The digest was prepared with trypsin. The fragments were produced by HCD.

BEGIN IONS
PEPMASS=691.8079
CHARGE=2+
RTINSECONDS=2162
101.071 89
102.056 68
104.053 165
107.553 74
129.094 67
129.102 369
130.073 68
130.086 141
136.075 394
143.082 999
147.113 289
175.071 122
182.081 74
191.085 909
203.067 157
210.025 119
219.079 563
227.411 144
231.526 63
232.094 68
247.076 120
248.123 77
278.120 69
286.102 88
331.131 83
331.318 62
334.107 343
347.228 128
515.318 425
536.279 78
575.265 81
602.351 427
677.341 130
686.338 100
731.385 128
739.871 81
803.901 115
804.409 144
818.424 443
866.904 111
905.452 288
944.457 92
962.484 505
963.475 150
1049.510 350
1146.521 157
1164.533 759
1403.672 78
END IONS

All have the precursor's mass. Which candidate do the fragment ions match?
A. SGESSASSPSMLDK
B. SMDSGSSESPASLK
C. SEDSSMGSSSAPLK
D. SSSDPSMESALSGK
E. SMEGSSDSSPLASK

Candidate B. Tally of matched b and y ions: 1 for A, 12 for B, 3 for C, 2 for D and 6 for E.

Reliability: very strong, 99%
Fragment annotation: imm E at 102.056, imm M at 104.053, y1-H2O at 129.102, y1-NH3 at 130.086, y1 at 147.113, SS internal at 175.071, a2 at 191.085, DS internal at 203.067, b2 at 219.079, SGS internal at 232.094, MD internal at 247.076, b3 at 334.107, y3 at 347.228, y5 at 515.318, y6 at 602.351, y7 at 731.385, y8 at 818.424, y9 at 905.452, y10-H2O at 944.457, y10 at 962.484, y11 at 1049.510, y12-H2O at 1146.521, y12 at 1164.533